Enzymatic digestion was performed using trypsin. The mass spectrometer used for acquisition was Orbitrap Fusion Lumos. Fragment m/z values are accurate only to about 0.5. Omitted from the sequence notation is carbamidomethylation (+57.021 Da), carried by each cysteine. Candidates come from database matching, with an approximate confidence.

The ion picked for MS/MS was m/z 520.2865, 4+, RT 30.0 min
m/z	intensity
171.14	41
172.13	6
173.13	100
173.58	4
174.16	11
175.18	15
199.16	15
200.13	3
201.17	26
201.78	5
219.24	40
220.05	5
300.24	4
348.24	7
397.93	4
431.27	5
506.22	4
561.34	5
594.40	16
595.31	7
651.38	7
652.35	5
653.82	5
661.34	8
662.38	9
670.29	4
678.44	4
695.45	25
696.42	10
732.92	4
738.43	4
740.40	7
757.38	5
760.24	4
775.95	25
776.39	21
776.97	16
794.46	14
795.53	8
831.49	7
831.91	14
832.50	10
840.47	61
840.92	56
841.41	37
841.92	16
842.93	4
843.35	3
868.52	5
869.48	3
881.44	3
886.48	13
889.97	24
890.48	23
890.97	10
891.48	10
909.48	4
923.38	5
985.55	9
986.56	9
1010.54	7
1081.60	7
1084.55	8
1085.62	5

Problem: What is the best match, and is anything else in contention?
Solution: TVVVEAERLATDVTYQKR (firm)

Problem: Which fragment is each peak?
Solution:
173.13: a2
175.18: y1
201.17: b2
300.24: b3
348.24: y5(2+)
397.93: y6(2+)
431.27: y3
594.40: y4
595.31: y4+i
678.44: y5-17
695.45: y5
696.42: y5+i
740.40: y12(2+)
775.95: y13(2+)
794.46: y6
795.53: y6+i
831.49: y14-18(2+)
840.47: y14(2+)
889.97: y15(2+)
909.48: y7
1010.54: y8
1081.60: y9

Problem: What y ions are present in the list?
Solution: y1, y3, y4, y5, y6, y7, y8, y9, y12, y13, y14 and y15.